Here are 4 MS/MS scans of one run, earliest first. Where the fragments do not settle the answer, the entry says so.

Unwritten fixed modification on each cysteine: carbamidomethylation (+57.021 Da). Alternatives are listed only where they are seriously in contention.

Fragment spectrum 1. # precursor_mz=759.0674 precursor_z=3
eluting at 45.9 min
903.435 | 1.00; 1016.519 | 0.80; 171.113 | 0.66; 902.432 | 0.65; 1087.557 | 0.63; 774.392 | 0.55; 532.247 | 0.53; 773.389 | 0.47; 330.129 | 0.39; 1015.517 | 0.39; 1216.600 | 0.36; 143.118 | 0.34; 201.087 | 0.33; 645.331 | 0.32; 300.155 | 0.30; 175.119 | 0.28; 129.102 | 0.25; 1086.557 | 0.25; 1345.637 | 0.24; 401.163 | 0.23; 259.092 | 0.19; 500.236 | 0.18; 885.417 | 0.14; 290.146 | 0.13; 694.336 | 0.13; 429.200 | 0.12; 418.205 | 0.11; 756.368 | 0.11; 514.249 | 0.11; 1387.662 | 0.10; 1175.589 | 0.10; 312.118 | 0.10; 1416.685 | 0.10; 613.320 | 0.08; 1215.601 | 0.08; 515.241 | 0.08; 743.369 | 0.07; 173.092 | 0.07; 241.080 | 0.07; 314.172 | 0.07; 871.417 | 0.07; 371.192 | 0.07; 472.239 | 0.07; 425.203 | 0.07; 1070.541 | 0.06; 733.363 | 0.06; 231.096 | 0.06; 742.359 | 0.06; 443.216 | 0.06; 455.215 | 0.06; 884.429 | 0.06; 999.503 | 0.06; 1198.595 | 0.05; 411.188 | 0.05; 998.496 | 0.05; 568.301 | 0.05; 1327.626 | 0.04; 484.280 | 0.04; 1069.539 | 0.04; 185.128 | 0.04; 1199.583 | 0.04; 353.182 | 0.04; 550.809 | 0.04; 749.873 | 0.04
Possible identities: {"KYIQNIKPN[Deamidated]GGTNINEALMR": "possible, 50%"}
Peak assignments: 175.119 y1+ | 733.363 y6+ | 1175.589 y11+ | 1387.662 y13+ | 694.336 y13++ | 550.809 b9++ | 472.239 y8-NH3++ | 749.873 y14-NH3++

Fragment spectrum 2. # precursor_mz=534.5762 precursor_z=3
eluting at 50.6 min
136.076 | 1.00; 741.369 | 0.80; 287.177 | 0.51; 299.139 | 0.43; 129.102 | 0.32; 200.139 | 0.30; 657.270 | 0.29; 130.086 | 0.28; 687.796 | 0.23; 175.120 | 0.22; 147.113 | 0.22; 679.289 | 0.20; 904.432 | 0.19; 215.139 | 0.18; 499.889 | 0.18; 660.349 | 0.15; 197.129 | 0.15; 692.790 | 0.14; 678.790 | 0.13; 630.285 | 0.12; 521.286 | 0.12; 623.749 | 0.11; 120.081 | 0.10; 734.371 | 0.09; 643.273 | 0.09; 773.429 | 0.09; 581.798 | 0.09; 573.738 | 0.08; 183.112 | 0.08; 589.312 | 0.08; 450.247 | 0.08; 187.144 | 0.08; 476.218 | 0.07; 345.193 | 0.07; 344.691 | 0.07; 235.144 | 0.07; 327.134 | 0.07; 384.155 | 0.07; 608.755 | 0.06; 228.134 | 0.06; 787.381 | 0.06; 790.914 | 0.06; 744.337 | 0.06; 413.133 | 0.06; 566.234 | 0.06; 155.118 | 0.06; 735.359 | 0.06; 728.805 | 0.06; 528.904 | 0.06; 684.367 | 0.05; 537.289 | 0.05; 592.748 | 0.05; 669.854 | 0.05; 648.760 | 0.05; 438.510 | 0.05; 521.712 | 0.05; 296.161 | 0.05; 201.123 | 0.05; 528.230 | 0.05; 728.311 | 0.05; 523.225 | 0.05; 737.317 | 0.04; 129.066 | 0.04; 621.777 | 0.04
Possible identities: {"NLDIYEQQAAEAAK, carrying a calcium ion in place of two protons (+37.947 Da) at an undetermined site": "possible, 40%"}
Peak assignments: 147.113 y1+ | 573.738 y10++ | 630.285 y11++ | 687.796 y12++ | 744.337 y13++ | 228.134 b2+ | 129.102 y1-H2O+ | 130.086 y1-NH3+ | 201.123 y2-NH3+ | 621.777 y11-NH3++ | 678.790 y12-H2O++ | 679.289 y12-NH3++ | 200.139 a2+ | 528.904 parent-NH3+++ | 136.076 Imm-Y

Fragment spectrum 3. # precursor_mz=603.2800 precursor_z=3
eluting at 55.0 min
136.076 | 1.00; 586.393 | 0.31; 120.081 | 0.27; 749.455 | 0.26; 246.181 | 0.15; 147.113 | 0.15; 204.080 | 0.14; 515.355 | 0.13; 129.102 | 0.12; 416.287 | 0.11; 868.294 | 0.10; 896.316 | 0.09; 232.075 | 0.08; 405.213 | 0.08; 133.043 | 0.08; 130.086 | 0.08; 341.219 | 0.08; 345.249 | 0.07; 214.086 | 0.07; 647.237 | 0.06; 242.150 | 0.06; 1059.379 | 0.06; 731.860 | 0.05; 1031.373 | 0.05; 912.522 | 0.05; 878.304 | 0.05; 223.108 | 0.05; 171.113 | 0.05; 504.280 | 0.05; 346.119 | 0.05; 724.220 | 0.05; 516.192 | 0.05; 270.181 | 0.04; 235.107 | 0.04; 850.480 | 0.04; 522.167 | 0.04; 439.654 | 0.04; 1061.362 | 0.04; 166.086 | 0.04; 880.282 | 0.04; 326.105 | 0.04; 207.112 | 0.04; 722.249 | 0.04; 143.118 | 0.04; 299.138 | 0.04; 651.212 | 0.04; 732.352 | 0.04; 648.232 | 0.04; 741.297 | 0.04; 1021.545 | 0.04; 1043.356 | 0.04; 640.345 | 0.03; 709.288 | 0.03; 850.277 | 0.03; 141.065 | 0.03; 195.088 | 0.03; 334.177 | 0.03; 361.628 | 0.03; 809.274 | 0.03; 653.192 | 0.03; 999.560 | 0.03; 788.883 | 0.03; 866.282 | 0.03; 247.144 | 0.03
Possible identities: {"CANPGEASSYYAVAVVK + a sodium ion in place of a proton (+21.982 Da) (site open)": "probable, 90%"}
Species: Dicentrarchus labrax
Peak assignments: 147.113 y1+ | 246.181 y2+ | 345.249 y3+ | 416.287 y4+ | 515.355 y5+ | 586.393 y6+ | 749.455 y7+ | 912.522 y8+ | 731.860 y14++ | 788.883 y15++ | 232.075 b2+ | 346.119 b3+ | 651.212 b6+ | 722.249 b7+ | 896.316 b9+ | 1059.379 b10+ | 129.102 y1-H2O+ | 130.086 y1-NH3+ | 878.304 b9-H2O+ | 133.043 a1+ | 204.080 a2+ | 143.118 int. AV-CO | 171.113 int. AV | 207.112 int. YA-CO | 235.107 int. YA | 242.150 int. AVA | 270.181 int. VAV | 334.177 int. YAV | 341.219 int. AVAV | 405.213 int. YAVA | 136.076 Imm-Y

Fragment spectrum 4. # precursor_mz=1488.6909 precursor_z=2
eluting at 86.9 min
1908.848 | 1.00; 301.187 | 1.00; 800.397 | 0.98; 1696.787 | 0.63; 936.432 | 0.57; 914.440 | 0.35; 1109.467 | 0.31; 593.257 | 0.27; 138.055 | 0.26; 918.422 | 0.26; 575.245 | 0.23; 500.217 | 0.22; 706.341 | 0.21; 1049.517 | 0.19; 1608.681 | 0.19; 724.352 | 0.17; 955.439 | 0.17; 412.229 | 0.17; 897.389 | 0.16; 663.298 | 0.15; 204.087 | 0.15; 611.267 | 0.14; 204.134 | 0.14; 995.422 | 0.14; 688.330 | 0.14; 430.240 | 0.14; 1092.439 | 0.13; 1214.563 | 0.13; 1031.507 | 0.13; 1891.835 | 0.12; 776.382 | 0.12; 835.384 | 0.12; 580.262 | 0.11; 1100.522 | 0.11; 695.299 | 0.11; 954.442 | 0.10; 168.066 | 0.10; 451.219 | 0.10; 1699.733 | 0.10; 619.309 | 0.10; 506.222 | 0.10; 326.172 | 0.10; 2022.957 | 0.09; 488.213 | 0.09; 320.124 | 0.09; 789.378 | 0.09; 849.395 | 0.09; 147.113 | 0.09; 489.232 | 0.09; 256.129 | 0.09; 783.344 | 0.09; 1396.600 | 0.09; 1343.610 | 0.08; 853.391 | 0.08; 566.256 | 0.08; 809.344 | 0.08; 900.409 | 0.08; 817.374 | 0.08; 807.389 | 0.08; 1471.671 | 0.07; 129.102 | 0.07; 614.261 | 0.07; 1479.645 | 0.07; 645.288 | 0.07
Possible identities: {"SSVSSYLETIPDPQQENWNPCLEPGK selected as M+1": "confident, 99%"}
Modified residues: only the fixed ones
Formula: C129H195N33O46S
Calculated mass: 2974.3655 Da
Species: Dicentrarchus labrax
Peak assignments: 147.113 y1+ | 204.134 y2+ | 301.187 y3+ | 800.397 y7+ | 914.440 y8+ | 1100.522 y9+ | 1214.563 y10+ | 1343.610 y11+ | 1471.671 y12+ | 1696.787 y14+ | 1908.848 y16+ | 611.267 b6+ | 724.352 b7+ | 853.391 b8+ | 954.442 b9+ | 129.102 y1-H2O+ | 1891.835 y16-NH3+ | 256.129 b3-H2O+ | 593.257 b6-H2O+ | 706.341 b7-H2O+ | 835.384 b8-H2O+ | 936.432 b9-H2O+ | 1049.517 b10-H2O+ | 326.172 int. IPD | 451.219 int. SSYL | 500.217 int. PCLE | 566.256 int. PDPQQ | 695.299 int. PDPQQE | 783.344 int. PQQENW | 955.439 b9+ isotope

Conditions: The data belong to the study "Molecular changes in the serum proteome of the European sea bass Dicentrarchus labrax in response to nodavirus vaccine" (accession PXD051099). The origin of the sample is Dicentrarchus labrax. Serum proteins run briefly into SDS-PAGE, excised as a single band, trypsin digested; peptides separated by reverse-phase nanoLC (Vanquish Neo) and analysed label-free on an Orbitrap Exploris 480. Sample details: material: blood serum. The protease here was trypsin. MS/MS acquired on Orbitrap Exploris 480.